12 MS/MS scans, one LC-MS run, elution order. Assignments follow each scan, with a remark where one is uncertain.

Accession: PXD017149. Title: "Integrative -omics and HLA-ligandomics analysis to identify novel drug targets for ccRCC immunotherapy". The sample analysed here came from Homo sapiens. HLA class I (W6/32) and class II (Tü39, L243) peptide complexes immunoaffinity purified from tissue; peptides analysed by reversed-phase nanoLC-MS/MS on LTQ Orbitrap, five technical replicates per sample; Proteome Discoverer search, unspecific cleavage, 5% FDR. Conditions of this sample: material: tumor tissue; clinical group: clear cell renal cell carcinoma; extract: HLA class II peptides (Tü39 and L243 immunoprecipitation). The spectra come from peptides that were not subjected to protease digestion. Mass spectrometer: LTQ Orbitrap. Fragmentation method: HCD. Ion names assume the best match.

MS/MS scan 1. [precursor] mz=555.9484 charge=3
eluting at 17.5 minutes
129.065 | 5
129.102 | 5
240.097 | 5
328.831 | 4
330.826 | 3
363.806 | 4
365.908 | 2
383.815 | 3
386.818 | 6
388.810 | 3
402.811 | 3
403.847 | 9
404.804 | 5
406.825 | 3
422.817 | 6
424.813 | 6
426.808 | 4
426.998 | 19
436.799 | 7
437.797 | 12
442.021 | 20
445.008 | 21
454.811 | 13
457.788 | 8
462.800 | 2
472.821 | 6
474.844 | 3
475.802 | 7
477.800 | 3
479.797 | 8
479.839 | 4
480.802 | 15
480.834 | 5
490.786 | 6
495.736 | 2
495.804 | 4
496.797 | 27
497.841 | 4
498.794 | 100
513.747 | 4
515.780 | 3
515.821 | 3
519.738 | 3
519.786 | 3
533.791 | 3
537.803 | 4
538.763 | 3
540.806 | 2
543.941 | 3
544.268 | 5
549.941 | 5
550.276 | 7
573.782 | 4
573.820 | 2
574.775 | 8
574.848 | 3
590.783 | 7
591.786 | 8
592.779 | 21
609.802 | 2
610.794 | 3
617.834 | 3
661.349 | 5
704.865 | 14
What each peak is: 617.834 = y11 2+, 661.349 = y12 2+, 704.865 = y13 2+, 538.763 = b10 2+, 129.102 = y1-H2O, 240.097 = b2-H2O, 549.941 = precursor-H2O 3+, 550.276 = precursor-NH3 3+
Potential peptides:
- EQSSSSVKKDETNVK (high, 90%)
Modified residues: none | Monoisotopic mass: 1664.8217 Da | Mass error: +1.0 ppm | Taxon: Homo sapiens | Neutral mass: 1664.823 Da | Stretches of unproven order: E1-Q2, S5-D10, E11-K15

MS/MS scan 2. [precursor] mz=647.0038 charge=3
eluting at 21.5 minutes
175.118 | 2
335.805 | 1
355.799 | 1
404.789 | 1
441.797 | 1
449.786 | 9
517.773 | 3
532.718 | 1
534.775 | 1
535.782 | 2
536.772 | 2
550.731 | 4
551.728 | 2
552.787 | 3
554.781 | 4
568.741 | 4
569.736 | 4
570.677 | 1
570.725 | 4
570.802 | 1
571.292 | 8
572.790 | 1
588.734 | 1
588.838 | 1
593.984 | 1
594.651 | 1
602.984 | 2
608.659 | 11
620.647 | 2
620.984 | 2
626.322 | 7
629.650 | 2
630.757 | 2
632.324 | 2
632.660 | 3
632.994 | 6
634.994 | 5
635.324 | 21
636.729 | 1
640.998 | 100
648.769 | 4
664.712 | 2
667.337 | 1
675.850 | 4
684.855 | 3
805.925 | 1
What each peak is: 175.118 = y1, 571.292 = y5, 805.925 = y14 2+, 608.659 = y16 3+, 684.855 = b12 2+, 675.850 = b12-H2O 2+, 640.998 = precursor-H2O 3+
Potential peptides:
- DGRRTLRVQGNDHSATR (low, 60%)
- other (low, 40%)
Neutral mass: 1937.990 Da

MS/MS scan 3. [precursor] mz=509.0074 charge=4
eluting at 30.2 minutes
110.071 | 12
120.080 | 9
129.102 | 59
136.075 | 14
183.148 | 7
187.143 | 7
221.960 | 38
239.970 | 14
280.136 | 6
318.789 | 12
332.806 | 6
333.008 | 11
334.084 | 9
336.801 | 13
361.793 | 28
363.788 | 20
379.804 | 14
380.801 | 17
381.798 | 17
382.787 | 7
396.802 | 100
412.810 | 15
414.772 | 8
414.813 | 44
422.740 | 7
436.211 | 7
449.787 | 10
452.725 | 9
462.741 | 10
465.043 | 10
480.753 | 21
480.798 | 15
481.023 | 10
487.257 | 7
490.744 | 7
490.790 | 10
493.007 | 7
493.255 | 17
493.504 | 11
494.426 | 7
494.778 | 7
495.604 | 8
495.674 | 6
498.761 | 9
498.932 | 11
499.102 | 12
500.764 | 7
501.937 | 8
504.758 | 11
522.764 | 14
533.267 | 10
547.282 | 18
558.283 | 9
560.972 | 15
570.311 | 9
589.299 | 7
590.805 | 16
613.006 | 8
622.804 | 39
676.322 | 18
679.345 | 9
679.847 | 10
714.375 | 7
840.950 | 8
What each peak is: 547.282 = y4, 676.322 = y5, 522.764 = b8 2+, 558.283 = b9 2+, 622.804 = b10 2+, 679.345 = b11 2+, 129.102 = y1-H2O, 120.080 = b2-NH3 2+, 493.007 = precursor-CH4SO 4+, 679.847 = b11 2+ 13C
Potential peptides:
- VRQVREM(ox)EAELEDERK (high, 90%)
Modified residues: oxidation on M7 | Monoisotopic mass: 2032.0008 Da | Mass error: -0.1 ppm | Taxon: Homo sapiens | Neutral mass: 2032.000 Da | Stretches of unproven order: V1-E8, D13-K16

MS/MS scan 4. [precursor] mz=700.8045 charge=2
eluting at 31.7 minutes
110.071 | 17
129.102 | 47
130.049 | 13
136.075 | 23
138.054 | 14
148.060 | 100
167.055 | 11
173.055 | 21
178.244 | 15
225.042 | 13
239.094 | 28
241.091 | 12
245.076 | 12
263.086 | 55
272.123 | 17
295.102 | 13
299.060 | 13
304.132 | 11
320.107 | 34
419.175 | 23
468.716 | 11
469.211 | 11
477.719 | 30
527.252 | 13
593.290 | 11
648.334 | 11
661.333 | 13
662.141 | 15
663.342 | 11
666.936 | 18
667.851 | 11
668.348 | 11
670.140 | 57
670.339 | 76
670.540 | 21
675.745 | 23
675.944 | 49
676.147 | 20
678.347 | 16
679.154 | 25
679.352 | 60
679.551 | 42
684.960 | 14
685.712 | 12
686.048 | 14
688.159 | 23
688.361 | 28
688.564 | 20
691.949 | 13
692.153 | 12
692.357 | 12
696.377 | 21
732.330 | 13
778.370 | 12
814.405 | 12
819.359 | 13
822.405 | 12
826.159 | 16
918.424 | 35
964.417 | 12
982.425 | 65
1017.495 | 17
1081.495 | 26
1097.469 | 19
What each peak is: 148.060 = y1, 263.086 = y2, 320.107 = y3, 419.175 = y4, 1097.469 = y10, 304.132 = b3, 732.330 = b7, 819.359 = b8, 982.425 = b9, 1081.495 = b10, 130.049 = y1-H2O, 245.076 = y2-H2O, 918.424 = b9-CH4SO, 964.417 = b9-H2O, 1017.495 = b10-CH4SO, 129.102 = a2, 272.123 = int. VGD, 136.075 = Y immonium
Potential peptides:
- VGM(ox)GQKDSYVGDE (very high, 99%)
Modified residues: oxidation on M3 | Monoisotopic mass: 1399.5926 Da | Mass error: +1.3 ppm | Neutral mass: 1399.594 Da | Stretches of unproven order: V1-M3, G4-D7

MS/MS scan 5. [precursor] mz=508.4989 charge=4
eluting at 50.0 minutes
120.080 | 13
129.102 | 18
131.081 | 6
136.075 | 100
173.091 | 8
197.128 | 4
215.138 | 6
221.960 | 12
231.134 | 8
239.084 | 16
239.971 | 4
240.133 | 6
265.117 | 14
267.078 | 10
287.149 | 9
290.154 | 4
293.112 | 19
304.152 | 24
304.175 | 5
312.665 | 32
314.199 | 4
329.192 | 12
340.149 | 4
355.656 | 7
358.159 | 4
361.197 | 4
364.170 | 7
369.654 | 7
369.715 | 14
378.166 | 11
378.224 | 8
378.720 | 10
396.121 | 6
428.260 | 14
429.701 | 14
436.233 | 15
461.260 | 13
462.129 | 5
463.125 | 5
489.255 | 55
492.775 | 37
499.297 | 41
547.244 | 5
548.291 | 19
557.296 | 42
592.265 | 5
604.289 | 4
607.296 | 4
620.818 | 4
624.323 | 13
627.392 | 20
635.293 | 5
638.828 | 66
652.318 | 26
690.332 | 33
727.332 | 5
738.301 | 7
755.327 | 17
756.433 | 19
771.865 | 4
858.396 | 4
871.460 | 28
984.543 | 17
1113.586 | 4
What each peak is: 173.091 = y2, 329.192 = y3, 428.260 = y4, 499.297 = y5, 627.392 = y6, 314.199 = y6 2+, 756.433 = y7, 378.720 = y7 2+, 871.460 = y8, 436.233 = y8 2+, 984.543 = y9, 492.775 = y9 2+, 1113.586 = y10, 557.296 = y10 2+, 638.828 = y11 2+, 690.332 = y12 2+, 771.865 = y13 2+, 304.175 = b2, 361.197 = b3, 489.255 = b4, 652.318 = b5, 755.327 = b6, 378.166 = b6 2+, 369.715 = y7-H2O 2+, 548.291 = y10-H2O 2+, 287.149 = b2-NH3, 635.293 = b5-NH3, 738.301 = b6-NH3, 369.654 = b6-NH3 2+, 461.260 = a4, 624.323 = a5, 727.332 = a6, 239.084 = int. YC-CO, 265.117 = int. YE-CO, 267.078 = int. YC, 293.112 = int. YE, 340.149 = int. ELD-H2O, 358.159 = int. ELD, 396.121 = int. CYE, 120.080 = F immonium, 136.075 = Y immonium
Potential peptides:
- FRGQYCYELDEKAVRPG (very high, 99%)
Modified residues: none | Monoisotopic mass: 2029.9680 Da | Mass error: -0.7 ppm | Taxon: Homo sapiens | Neutral mass: 2029.966 Da | Stretches of unproven order: F1-R2, P16-G17

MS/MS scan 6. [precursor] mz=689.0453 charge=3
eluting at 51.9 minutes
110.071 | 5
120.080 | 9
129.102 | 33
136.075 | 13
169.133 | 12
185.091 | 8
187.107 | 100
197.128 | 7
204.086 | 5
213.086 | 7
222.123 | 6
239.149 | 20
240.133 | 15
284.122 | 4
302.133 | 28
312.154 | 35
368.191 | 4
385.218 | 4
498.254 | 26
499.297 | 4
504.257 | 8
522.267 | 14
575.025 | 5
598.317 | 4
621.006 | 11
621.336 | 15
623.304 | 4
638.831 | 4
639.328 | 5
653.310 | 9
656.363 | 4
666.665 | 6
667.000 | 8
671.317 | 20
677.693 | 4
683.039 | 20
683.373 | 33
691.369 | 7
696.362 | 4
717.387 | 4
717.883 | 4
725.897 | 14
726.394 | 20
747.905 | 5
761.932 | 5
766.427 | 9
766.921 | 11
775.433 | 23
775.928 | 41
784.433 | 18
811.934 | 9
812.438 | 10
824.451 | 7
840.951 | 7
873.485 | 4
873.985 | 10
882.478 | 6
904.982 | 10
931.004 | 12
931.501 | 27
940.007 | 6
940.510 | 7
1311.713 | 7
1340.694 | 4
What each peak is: 187.107 = y2, 302.133 = y3, 498.254 = y5, 691.369 = y13 2+, 840.951 = y15 2+, 904.982 = y16 2+, 385.218 = b3, 1340.694 = b11, 784.433 = b13 2+, 940.007 = b16 2+, 284.122 = y3-H2O, 239.149 = b2-H2O, 240.133 = b2-NH3, 120.080 = b2-H2O 2+, 368.191 = b3-NH3, 725.897 = b12-H2O 2+, 726.394 = b12-NH3 2+, 775.433 = b13-H2O 2+, 775.928 = b13-NH3 2+, 824.451 = b14-NH3 2+, 873.485 = b15-H2O 2+, 873.985 = b15-NH3 2+, 931.004 = b16-H2O 2+, 931.501 = b16-NH3 2+, 683.039 = precursor-H2O 3+, 169.133 = int. VP-CO, 185.091 = int. DP-CO, 197.128 = int. VP, 213.086 = int. DP, 312.154 = int. PVD, 683.373 = precursor-H2O 3+ 13C, 940.510 = b16 2+ 13C
Potential peptides:
- QKQIWRIEGSNKVPVDPA (high, 90%)
Modified residues: none | Monoisotopic mass: 2064.1116 Da | Mass error: +1.2 ppm | Taxon: Homo sapiens | Neutral mass: 2064.114 Da | Stretches of unproven order: Q1-K2, I4-W5, R6-N11, K12-V13, P14-V15, P17-A18

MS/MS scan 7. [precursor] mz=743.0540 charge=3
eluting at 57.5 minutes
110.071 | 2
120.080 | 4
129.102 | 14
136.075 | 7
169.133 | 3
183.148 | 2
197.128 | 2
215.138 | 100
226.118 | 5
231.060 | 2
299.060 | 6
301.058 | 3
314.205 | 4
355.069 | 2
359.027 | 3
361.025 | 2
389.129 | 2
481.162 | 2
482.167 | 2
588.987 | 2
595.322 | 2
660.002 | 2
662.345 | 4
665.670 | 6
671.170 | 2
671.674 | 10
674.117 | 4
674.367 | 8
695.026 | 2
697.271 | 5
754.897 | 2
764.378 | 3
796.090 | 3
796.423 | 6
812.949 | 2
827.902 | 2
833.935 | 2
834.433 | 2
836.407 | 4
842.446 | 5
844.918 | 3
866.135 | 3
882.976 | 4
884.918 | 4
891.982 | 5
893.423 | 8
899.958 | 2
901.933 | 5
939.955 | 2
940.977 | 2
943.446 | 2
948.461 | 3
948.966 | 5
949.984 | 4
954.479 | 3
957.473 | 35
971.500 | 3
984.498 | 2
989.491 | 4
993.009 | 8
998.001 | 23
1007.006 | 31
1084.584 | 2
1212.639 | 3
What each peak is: 215.138 = y2, 314.205 = y3, 231.060 = b2, 389.129 = b4, 943.446 = b9, 764.378 = b13 2+, 836.407 = b15 2+, 893.423 = b16 2+, 957.473 = b17 2+, 1007.006 = b18 2+, 197.128 = y2-H2O, 884.918 = b16-NH3 2+, 948.461 = b17-H2O 2+, 948.966 = b17-NH3 2+, 998.001 = b18-H2O 2+
Potential peptides:
- DDGTGQKQIWRIEGSNKVPV (high, 90%)
Modified residues: none | Monoisotopic mass: 2226.1393 Da | Mass error: +0.4 ppm | Taxon: Homo sapiens | Neutral mass: 2226.140 Da | Stretches of unproven order: G3-T4, G5-I9, W10-E13, G14-S15, P19-V20

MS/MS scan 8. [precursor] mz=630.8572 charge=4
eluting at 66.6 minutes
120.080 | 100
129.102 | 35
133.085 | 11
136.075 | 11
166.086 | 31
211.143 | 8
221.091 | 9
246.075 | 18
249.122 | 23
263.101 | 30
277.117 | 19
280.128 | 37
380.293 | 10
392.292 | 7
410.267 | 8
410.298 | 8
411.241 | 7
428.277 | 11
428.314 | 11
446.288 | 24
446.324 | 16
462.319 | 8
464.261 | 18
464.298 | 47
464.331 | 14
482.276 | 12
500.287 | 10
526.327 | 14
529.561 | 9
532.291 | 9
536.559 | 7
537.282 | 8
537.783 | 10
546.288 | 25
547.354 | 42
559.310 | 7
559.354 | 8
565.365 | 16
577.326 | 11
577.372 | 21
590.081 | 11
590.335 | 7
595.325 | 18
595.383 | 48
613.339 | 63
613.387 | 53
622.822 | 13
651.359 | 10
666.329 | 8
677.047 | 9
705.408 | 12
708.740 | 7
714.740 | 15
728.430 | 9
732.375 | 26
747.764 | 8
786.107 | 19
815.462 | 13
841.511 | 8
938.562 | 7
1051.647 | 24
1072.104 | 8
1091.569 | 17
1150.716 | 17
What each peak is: 166.086 = y1, 280.128 = y2, 277.117 = b2, 1091.569 = b9, 546.288 = b9 2+, 651.359 = b11 2+, 677.047 = b18 3+, 714.740 = b19 3+, 747.764 = b20 3+, 263.101 = y2-NH3, 537.282 = b9-H2O 2+, 249.122 = a2, 120.080 = F immonium, 537.783 = b9-H2O 2+ 13C
Potential peptides:
- FEKSKEQLTPLIKKAGTELVNF (high, 90%)
Modified residues: none | Monoisotopic mass: 2519.3999 Da | Mass error: -0.1 ppm | Taxon: Homo sapiens | Neutral mass: 2519.400 Da | Stretches of unproven order: F1-E2, K3-T9, P10-L11, I12-E18

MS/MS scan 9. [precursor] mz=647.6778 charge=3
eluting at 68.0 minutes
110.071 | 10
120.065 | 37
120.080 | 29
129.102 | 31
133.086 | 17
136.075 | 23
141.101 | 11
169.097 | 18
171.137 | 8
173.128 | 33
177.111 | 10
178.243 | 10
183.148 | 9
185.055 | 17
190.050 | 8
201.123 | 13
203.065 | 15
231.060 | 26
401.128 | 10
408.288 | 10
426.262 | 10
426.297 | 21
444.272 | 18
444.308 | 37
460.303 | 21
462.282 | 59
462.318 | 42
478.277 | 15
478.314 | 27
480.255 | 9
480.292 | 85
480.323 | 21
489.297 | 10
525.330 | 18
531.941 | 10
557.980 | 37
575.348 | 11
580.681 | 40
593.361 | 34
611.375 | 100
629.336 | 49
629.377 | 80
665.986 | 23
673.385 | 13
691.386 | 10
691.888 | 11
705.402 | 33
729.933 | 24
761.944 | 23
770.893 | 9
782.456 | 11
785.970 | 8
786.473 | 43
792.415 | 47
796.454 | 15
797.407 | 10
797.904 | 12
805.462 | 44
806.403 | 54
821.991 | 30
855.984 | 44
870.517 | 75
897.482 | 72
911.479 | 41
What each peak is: 120.065 = y1, 782.456 = y7, 705.402 = y12 2+, 761.944 = y13 2+, 805.462 = y14 2+, 855.984 = y15 2+, 231.060 = b2, 770.893 = b13 2+, 806.403 = b14 2+, 911.479 = b16 2+, 796.454 = y14-H2O 2+, 401.128 = b4-H2O, 797.407 = b14-H2O 2+, 797.904 = b14-NH3 2+, 203.065 = a2
Potential peptides:
- DDTSIVVRWSRPQAPIT (very high, 99%)
Modified residues: none | Monoisotopic mass: 1940.0116 Da | Mass error: -0.0 ppm | Taxon: Homo sapiens | Neutral mass: 1940.012 Da | Stretches of unproven order: V6-S10, R11-Q13, P15-I16

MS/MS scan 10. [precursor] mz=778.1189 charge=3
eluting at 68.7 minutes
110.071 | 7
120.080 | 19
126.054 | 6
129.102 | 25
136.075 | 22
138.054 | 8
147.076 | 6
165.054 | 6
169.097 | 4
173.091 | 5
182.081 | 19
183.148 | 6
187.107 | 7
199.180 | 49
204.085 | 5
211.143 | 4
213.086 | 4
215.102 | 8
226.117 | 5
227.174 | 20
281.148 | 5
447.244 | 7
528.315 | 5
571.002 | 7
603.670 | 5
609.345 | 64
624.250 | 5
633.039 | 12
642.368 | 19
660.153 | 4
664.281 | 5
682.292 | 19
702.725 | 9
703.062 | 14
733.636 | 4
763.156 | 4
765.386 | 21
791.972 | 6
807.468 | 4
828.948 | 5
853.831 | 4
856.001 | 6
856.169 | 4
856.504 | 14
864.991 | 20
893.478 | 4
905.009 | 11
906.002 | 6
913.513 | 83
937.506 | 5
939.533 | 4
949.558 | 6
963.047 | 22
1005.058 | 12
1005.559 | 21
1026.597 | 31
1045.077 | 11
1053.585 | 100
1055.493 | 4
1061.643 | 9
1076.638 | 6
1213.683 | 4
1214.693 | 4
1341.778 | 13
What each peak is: 182.081 = y1, 281.148 = y2, 1213.683 = y10, 1341.778 = y11, 906.002 = y15 2+, 1005.058 = y17 2+, 1053.585 = y18 2+, 702.725 = y18 3+, 227.174 = b2, 1026.597 = b18 2+, 1045.077 = y18-NH3 2+, 199.180 = a2, 136.075 = Y immonium, 703.062 = y18 3+ 13C, 1005.559 = y17 2+ 13C, 1214.693 = y10 13C
Potential peptides:
- ILPPTRPTDKPLRLPLQDVY (high, 90%)
Modified residues: none | Monoisotopic mass: 2331.3315 Da | Mass error: +1.5 ppm | Neutral mass: 2331.335 Da | Stretches of unproven order: P4-T5, R6-D9, P11-D18

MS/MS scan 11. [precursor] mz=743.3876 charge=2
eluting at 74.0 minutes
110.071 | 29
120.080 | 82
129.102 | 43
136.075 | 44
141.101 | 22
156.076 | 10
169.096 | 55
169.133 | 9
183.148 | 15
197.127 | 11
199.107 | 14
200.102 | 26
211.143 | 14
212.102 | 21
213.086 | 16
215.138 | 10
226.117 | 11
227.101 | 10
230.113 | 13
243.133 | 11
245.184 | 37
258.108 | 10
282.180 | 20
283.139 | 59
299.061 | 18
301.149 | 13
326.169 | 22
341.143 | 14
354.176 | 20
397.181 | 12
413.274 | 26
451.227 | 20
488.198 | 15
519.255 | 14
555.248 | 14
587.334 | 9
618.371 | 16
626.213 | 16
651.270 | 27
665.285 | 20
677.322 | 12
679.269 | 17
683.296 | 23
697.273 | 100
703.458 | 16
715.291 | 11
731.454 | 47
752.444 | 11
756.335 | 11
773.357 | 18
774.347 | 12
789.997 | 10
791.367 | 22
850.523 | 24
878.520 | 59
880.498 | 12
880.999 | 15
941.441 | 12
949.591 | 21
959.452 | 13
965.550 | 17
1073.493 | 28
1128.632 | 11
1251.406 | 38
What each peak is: 245.184 = y2, 413.274 = y4, 200.102 = b2, 301.149 = b3, 519.255 = b5, 677.322 = b7, 791.367 = b8, 959.452 = b10, 1073.493 = b11, 283.139 = b3-H2O, 354.176 = b4-H2O, 773.357 = b8-H2O, 774.347 = b8-NH3, 941.441 = b10-H2O, 282.180 = int. PAI, 397.181 = int. NPAN, 451.227 = int. PANPA, 120.080 = F immonium
Potential peptides:
- AQTAFSANPANPAIL (very high, 99%)
Modified residues: none | Monoisotopic mass: 1484.7623 Da | Mass error: -1.1 ppm | Taxon: Homo sapiens | Neutral mass: 1484.761 Da | Stretches of unproven order: A1-Q2, A4-F5, S6-A7, P9-A10, P12-A13

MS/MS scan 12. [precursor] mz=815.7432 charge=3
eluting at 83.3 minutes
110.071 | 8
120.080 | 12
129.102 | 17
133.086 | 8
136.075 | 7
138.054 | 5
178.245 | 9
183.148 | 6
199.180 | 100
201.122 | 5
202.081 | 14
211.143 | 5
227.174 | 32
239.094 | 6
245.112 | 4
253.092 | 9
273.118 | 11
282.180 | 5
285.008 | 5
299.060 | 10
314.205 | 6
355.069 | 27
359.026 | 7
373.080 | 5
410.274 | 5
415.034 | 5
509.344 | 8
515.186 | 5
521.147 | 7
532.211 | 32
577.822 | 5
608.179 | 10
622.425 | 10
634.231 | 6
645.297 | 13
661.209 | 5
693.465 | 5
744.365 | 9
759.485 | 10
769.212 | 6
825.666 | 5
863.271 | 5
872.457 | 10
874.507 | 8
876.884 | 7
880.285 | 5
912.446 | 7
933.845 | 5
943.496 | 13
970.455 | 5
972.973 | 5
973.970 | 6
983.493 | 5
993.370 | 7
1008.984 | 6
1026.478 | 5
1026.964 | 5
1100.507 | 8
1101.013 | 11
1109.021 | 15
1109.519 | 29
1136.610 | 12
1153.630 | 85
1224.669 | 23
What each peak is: 532.211 = y4, 645.297 = y5, 744.365 = y6, 872.457 = y7, 943.496 = y8, 1153.630 = y10, 1224.669 = y11, 973.970 = y18 2+, 227.174 = b2, 314.205 = b3, 515.186 = y4-NH3, 1136.610 = y10-NH3, 1101.013 = y21-H2O 2+, 199.180 = a2, 183.148 = int. PL-CO, 201.122 = int. IS, 202.081 = int. SN, 211.143 = int. PL, 253.092 = int. HD, 273.118 = int. SNA, 282.180 = int. LAP, 410.274 = int. PLAK, 509.344 = int. PLAKV, 622.425 = int. PLAKVI, 110.071 = H immonium, 120.080 = F immonium
Potential peptides:
- IISNASCTTNCLAPLAKVIHDNF (high, 90%)
Modified residues: none | Monoisotopic mass: 2444.2192 Da | Mass error: -4.7 ppm | Taxon: Homo sapiens | Neutral mass: 2444.208 Da | Stretches of unproven order: N4-A5, S6-L12, P14-L15, H20-F23